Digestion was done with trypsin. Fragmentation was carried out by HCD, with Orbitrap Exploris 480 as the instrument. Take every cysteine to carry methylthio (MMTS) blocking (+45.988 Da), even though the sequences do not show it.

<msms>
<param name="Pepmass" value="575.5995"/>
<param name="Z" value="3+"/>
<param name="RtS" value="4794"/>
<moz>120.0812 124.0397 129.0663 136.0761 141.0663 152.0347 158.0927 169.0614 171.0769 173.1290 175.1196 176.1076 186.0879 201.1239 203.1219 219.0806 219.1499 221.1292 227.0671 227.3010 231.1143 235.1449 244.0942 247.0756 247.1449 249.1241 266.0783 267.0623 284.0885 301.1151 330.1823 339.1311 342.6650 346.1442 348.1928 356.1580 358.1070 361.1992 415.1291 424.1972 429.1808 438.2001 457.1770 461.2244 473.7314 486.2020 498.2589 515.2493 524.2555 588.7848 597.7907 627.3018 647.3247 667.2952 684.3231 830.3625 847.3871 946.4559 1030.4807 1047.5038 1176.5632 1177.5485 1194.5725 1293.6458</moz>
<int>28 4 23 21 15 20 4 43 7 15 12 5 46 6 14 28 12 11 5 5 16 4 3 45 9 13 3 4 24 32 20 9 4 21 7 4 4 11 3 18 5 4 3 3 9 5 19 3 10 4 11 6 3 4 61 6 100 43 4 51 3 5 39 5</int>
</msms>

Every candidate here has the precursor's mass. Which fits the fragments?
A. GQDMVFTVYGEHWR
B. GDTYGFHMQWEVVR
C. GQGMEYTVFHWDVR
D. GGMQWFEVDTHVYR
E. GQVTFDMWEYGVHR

Answer: A

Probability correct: 0.99
Fragment ions: 175.1196 is y_1 +R, 361.1992 is y_2 +W, 498.2589 is y_3 +H, 627.3018 is y_4 +E, 684.3231 is y_5 +G, 342.6650 is y_5²⁺, 847.3871 is y_6 +Y, 424.1972 is y_6²⁺, 946.4559 is y_7 +V, 473.7314 is y_7²⁺, 1047.5038 is y_8 +T, 524.2555 is y_8²⁺, 1194.5725 is y_9 +F, 597.7907 is y_9²⁺, 1293.6458 is y_10 +V, 647.3247 is y_10²⁺, 186.0879 is b_2 +GQ, 301.1151 is b_3 +D, 667.2952 is y_5-NH3, 830.3625 is y_6-NH3, 1030.4807 is y_8-NH3, 515.2493 is y_8-H2O²⁺, 1176.5632 is y_9-H2O, 1177.5485 is y_9-NH3, 588.7848 is y_9-H2O²⁺, 169.0614 is b_2-NH3, 284.0885 is b_3-NH3, 415.1291 is b_4-NH3, 158.0927 is a_2, 173.1290 is internal-TV-CO, 201.1239 is internal-TV, 219.0806 is internal-DM-CO, 219.1499 is internal-VF-CO, 221.1292 is internal-FT-CO, 231.1143 is internal-FT-H2O, 244.0942 is internal-QD, 247.0756 is internal-DM, 247.1449 is internal-VF, 249.1241 is internal-FT, 330.1823 is internal-VFT-H2O, 346.1442 is internal-DMV, 348.1928 is internal-VFT, 120.0812 is immonium F, 136.0761 is immonium Y